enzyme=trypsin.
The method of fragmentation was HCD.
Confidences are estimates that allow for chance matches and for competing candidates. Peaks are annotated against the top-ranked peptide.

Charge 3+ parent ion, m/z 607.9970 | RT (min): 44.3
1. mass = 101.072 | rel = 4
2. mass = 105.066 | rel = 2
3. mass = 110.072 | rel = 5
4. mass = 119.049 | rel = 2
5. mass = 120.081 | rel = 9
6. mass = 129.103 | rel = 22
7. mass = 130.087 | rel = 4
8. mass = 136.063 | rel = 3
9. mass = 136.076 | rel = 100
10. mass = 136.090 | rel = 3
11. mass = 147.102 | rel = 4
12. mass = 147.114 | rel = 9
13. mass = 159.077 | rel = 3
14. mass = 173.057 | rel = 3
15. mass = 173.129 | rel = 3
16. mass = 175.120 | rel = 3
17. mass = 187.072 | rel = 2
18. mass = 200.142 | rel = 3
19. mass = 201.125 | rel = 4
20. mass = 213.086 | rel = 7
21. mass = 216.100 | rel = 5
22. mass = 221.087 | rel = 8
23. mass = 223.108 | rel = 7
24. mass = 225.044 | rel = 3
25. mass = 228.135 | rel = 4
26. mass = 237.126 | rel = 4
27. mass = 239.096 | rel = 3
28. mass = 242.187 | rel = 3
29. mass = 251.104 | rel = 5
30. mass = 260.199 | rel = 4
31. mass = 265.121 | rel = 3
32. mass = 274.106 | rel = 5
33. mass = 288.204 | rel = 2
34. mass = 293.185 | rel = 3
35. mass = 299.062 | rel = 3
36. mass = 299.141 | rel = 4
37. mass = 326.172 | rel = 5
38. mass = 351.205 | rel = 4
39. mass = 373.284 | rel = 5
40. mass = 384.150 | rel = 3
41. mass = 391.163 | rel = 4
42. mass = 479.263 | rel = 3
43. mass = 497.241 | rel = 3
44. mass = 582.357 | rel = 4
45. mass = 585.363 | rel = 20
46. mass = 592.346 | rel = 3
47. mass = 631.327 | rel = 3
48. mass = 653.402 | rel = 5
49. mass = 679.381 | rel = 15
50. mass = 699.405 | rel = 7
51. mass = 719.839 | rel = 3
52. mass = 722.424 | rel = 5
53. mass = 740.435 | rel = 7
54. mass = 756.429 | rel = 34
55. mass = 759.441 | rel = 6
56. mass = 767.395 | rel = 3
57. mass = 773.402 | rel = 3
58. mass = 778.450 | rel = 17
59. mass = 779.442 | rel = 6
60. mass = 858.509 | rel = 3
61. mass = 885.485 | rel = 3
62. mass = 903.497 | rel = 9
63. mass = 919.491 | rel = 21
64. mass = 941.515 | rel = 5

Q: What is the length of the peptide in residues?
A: Length: 17 residues.

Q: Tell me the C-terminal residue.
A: Residue: lysine (K).

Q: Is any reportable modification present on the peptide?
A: Nope.

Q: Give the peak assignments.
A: y1-H2O 129.103, y1-NH3 130.087, immonium Y 136.076, y1 147.114, int AS 159.077, int PD 213.086, int SY-CO 223.108, b2 242.187, int SY 251.104, y2 260.199, y5 2+ 293.185, int PDI 326.172, y3 373.284, y5 585.363, b7 653.402, y6 699.405, b8-H2O 722.424, b8 740.435, y7 756.429, b9-H2O 885.485, b9 903.497, y8 919.491

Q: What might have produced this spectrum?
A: LKGPSVASYYGNPDILK
Probability correct: 0.99

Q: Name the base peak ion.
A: The signal at m/z 136.076 corresponds to immonium Y, namely the immonium ion of tyrosine.

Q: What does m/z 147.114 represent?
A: m/z 147.114 corresponds to y1, i.e. the last residue (K), charge 1+.

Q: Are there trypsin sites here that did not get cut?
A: Uncut after K2; total 1.